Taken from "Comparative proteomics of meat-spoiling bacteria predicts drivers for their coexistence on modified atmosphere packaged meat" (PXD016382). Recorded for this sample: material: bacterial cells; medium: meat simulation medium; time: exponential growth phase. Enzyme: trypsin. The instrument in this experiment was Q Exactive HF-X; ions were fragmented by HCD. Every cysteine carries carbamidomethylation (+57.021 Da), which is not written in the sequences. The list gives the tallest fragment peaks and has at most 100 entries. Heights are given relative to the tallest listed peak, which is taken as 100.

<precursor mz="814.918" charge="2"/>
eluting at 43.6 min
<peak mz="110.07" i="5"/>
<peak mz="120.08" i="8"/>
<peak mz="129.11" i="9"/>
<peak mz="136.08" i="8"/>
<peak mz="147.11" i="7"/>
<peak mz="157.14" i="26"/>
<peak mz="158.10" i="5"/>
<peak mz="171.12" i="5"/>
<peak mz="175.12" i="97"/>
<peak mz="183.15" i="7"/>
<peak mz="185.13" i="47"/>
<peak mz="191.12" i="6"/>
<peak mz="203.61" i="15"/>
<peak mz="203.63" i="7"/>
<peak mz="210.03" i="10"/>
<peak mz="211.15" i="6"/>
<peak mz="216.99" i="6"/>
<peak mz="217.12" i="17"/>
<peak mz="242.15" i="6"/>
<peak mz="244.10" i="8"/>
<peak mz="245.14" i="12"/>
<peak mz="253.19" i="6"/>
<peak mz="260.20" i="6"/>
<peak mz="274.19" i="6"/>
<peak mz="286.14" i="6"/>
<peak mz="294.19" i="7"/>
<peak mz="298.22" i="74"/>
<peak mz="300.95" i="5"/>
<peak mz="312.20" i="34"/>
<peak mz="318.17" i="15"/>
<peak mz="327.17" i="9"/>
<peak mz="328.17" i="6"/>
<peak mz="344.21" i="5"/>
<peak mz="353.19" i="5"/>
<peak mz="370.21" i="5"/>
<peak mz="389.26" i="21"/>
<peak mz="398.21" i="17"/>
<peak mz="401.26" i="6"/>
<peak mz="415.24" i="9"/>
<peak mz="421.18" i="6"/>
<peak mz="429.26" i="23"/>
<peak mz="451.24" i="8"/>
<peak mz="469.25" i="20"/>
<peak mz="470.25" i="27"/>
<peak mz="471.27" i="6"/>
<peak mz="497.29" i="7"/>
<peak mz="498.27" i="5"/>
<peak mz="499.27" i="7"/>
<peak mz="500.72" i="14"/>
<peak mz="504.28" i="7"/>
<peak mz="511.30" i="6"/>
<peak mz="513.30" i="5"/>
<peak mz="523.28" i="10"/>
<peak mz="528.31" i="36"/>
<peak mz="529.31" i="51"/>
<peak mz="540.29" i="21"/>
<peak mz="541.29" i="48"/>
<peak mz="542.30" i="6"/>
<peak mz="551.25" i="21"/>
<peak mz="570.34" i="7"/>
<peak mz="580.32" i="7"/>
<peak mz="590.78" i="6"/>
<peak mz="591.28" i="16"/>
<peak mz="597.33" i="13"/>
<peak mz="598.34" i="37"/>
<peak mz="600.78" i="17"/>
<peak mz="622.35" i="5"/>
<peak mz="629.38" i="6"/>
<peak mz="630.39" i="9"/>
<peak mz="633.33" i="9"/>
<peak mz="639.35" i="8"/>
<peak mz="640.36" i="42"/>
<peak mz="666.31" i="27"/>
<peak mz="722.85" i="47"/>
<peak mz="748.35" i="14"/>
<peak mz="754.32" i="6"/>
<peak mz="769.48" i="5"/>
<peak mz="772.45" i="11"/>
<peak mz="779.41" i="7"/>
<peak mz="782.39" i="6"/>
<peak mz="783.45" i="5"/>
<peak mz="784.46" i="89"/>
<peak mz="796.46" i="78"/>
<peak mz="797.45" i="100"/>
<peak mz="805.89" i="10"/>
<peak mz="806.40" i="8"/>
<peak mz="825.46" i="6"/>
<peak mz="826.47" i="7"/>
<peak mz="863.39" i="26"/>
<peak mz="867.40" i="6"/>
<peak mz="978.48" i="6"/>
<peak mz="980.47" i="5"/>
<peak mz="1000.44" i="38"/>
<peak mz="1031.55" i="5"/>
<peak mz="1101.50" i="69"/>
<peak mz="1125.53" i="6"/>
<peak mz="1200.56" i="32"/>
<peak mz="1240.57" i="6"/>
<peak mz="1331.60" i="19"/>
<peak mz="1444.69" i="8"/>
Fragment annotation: 110.07 is immonium H; 157.14 is a2; 158.10 is y1-NH3; 175.12 is y1; 185.13 is b2; 245.14 is int LM; 298.22 is b3; 344.21 is int LMV; 389.26 is y3; 401.26 is a4; 429.26 is b4; 500.72 is y8²⁺; 504.28 is y4; 551.25 is y9²⁺; 600.78 is y10²⁺; 629.38 is b6; 633.33 is y5; 666.31 is y11²⁺; 722.85 is y12²⁺; 748.35 is y6; 805.89 is prec-H2O²⁺; 806.40 is prec-NH3²⁺; 863.39 is y7; 978.48 is b9-H2O; 1000.44 is y8; 1101.50 is y9; 1125.53 is b10; 1200.56 is y10; 1240.57 is b11; 1331.60 is y11; 1444.69 is y12
Best candidate: AILMVTHDDEDLTR, 90%
Modified residues: none
Theoretical neutral mass: 1627.7876 Da
Explained intensity: 41%
Bonds covered: 11 of 13
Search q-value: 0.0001
Neutral mass: 1627.821 Da
Order taken from the database: A1-I2, L12-T13